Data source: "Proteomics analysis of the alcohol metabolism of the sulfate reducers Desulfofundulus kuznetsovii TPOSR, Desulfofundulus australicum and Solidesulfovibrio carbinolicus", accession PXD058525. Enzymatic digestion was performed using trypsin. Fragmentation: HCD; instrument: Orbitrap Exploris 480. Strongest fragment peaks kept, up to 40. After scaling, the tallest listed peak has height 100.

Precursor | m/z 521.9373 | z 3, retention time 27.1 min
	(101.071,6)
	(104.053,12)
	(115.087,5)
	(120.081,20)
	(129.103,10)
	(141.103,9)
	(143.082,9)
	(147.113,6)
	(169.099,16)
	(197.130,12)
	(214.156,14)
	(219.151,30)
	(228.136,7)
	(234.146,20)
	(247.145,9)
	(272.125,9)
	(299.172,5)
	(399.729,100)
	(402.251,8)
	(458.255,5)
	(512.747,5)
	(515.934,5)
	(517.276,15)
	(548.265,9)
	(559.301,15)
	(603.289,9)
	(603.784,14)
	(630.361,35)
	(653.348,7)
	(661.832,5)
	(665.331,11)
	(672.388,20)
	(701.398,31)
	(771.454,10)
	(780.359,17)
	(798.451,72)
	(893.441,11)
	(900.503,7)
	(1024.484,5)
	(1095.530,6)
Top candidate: QIVQAMLDGMKDSK
How sure: high
Next best: none close
Theoretical neutral mass: 1562.7796 Da
Precursor mass error: +6.7 ppm
Share of listed intensity explained: 29%
Measured neutral mass: 1562.790 Da
Order not shown by the fragments: Q1-I2, V3-Q4, G9-D12
Peak assignments: 101.071: a1, 104.053: immonium M, 129.103: y1-18, 147.113: y1, 214.156: a2, 234.146: y2, 299.172: int. VQA, 512.747: y9^2+, 515.934: prec-18^3+, 548.265: y10^2+, 603.289: y11-18^2+, 603.784: y11-17^2+, 653.348: b6-18, 661.832: y12^2+, 665.331: y6, 780.359: y7, 893.441: y8, 1024.484: y9, 1095.530: y10
Apparently also in the isolation window: AAEVLTWPR [z=2] - 143.082: b2, 272.125: b3, 458.255: y3, 559.301: y4, 672.388: y5, 771.454: y6, 900.503: y7